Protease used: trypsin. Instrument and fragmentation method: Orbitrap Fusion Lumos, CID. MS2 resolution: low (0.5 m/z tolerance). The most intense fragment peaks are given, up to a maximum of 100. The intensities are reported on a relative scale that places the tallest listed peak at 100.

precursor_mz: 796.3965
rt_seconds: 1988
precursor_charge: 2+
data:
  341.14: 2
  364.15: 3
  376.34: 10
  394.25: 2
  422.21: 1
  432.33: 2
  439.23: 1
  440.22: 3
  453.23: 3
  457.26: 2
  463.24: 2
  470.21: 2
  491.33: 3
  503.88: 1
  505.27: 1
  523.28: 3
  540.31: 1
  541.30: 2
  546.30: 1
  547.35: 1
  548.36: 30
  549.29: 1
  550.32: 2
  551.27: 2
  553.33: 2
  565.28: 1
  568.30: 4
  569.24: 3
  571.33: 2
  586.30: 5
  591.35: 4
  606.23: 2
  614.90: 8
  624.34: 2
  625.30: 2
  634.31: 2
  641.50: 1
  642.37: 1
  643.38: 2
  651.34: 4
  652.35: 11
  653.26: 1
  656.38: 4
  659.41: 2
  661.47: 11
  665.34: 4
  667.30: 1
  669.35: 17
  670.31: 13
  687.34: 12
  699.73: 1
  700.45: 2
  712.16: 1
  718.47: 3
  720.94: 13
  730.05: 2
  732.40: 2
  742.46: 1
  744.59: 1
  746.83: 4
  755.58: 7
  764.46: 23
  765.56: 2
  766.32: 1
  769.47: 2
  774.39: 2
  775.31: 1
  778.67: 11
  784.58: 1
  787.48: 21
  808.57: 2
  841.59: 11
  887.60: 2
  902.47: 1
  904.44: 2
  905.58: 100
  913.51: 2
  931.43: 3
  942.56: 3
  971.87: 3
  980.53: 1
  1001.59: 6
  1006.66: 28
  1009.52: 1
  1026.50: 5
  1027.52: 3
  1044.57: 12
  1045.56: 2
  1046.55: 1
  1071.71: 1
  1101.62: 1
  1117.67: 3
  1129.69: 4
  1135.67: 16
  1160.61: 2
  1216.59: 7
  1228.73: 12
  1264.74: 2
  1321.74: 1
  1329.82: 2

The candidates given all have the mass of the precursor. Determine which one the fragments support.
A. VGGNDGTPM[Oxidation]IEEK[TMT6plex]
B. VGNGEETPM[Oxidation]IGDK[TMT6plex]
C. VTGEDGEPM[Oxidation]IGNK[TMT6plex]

Candidate B.

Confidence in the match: 99%
Peaks accounted for: 376.34 y1, 440.22 b5-NH3, 453.23 y6++, 457.26 b5, 491.33 y2, 548.36 y3, 549.29 y3 isotope, 568.30 b6-H2O, 586.30 b6, 652.35 y10-H2O++, 659.41 a7, 661.47 y4, 669.35 b7-H2O, 687.34 b7, 718.47 y11++, 746.83 y12++, 787.48 p-H2O++, 905.58 y6, 931.43 b9, 1006.66 y7, 1026.50 b10-H2O, 1044.57 b10, 1045.56 b10 isotope, 1117.67 y8-H2O, 1135.67 y8, 1216.59 b12